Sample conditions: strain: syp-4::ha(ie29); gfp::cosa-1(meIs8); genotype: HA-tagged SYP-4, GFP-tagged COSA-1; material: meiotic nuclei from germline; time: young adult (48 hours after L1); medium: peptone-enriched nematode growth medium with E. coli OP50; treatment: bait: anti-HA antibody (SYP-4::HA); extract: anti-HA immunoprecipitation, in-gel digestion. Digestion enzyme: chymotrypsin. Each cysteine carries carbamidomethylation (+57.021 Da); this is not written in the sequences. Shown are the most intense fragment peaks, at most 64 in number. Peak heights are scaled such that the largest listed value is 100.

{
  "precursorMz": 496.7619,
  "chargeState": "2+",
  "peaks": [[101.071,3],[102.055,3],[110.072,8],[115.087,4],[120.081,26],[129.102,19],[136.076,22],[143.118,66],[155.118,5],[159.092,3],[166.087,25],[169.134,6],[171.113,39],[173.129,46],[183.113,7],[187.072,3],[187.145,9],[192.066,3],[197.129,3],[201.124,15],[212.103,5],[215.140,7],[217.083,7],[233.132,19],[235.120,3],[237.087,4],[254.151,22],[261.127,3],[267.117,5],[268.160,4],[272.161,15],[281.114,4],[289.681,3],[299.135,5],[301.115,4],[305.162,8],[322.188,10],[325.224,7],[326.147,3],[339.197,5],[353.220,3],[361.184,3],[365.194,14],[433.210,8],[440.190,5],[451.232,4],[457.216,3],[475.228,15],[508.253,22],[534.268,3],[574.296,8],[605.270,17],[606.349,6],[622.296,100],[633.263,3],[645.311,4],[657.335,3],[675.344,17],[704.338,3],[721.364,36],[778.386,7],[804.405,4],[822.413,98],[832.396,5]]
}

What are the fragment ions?
102.06 E immonium, 120.08 F immonium, 143.12 a2, 166.09 y1, 171.11 b2, 173.13 int. VT-CO, 183.11 int. VT-H2O, 187.07 int. GE, 201.12 int. VT, 254.15 b3-H2O, 272.16 b3, 301.12 int. NGE, 305.16 y2-NH3, 322.19 y2, 353.22 b4-H2O, 361.18 y6++, 451.23 y3, 457.22 int. NGER, 508.25 y4, 605.27 y5-NH3, 622.30 y5, 704.34 y6-NH3, 721.36 y6, 804.41 y7-H2O, 822.41 y7

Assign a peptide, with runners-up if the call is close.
{"AVTVNGERF": "almost certain"}

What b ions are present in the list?
b2 and b3.

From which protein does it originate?
32 kDa GBP (lec-2, Q20684), residues 1208 to 1216.